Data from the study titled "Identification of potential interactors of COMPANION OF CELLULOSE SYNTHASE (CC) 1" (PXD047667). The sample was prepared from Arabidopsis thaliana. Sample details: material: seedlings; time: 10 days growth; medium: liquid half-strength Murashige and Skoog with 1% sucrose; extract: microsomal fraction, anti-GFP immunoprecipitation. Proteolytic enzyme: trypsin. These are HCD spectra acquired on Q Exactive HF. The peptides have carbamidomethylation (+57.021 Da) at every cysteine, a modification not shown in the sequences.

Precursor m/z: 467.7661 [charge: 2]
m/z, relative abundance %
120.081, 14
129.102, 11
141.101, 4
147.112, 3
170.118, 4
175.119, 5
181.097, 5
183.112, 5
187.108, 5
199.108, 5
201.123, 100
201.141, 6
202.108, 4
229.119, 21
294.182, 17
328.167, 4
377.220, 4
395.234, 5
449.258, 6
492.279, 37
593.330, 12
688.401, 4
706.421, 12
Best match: DLLTPTFK (80%); DLITPTFK (20%)
Matched peaks, assuming the first:
147.11 y1
294.18 y2
395.23 y3
492.28 y4
593.33 y5
706.42 y6
229.12 b2
129.10 y1-H2O
377.22 y3-H2O
688.40 y6-H2O
201.12 a2
181.10 TP-H2O internal
199.11 TP internal
120.08 F immonium